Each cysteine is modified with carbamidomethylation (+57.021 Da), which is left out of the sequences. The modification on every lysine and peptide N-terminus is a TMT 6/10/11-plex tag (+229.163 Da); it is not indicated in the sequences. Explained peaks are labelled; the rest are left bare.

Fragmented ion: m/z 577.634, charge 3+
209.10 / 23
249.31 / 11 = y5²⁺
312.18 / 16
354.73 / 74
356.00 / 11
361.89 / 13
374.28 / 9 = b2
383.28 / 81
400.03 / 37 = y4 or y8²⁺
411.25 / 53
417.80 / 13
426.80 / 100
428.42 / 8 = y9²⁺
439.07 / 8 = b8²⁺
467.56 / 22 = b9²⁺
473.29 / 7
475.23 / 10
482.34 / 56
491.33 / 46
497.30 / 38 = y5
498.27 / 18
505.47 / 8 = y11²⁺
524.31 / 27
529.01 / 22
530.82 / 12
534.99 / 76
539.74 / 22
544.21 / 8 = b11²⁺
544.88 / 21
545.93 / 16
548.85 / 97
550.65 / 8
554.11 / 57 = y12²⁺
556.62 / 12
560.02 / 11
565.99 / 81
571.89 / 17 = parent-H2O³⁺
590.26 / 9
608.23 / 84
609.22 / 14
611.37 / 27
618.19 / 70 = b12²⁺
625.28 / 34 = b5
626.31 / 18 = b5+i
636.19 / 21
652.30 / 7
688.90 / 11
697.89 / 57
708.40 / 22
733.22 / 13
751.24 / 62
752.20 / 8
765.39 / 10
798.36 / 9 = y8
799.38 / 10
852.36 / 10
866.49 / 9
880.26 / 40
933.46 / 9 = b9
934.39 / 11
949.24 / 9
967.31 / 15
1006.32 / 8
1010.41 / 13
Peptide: SGPPGPPGGPGM(+15.99)PPGGR(+14.02) - very low, 35%

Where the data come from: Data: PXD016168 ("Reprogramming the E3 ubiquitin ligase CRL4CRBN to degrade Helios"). The sample was sourced from Homo sapiens. Sample details: run type: fraction series; strain: Jurkat; material: cells; health: T-cell acute lymphoblastic leukemia cell line; time: 4 hours; tmt channels: vehicle (DMSO) x3, ALV1 1 µM, ALV2 1 µM; fraction: 1. The digesting enzyme was trypsin. Instrument used: Orbitrap Fusion Lumos. Fragmentation used: CID. Fragments were measured at unit resolution, so match them within 0.5 m/z.